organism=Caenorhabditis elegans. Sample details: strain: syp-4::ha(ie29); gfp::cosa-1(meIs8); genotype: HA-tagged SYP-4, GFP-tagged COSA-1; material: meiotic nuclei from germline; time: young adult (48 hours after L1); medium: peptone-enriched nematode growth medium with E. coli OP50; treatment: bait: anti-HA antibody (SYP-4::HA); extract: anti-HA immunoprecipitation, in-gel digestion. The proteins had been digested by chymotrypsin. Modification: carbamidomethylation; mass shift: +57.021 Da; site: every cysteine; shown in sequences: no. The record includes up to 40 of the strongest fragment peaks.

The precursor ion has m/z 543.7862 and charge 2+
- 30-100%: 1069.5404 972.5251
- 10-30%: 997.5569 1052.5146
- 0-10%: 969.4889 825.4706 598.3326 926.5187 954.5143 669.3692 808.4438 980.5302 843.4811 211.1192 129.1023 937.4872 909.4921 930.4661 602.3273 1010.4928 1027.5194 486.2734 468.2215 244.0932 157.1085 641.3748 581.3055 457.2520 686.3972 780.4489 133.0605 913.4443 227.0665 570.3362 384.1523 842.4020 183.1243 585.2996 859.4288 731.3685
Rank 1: RAQEIAREN [0.99]
Elemental formula: C43H75N17O16
Calculated mass: 1085.5578 Da
Explained intensity: 27%
Bond coverage: 8 of 8
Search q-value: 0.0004
Precursor neutral mass: 1085.558 Da
Specificity: one end was not made by the enzyme
Order taken from the database: none
Peak assignments: 133.06 is y1, 602.33 is y5, 731.37 is y6, 859.43 is y7, 930.47 is y8, 598.33 is b5, 669.37 is b6, 825.47 is b7, 954.51 is b8, 244.09 is y2-H2O, 585.30 is y5-NH3, 842.40 is y7-NH3, 913.44 is y8-NH3, 211.12 is b2-NH3, 468.22 is b4-NH3, 581.31 is b5-NH3, 808.44 is b7-NH3, 937.49 is b8-NH3, 570.34 is a5, 641.37 is a6, 926.52 is a8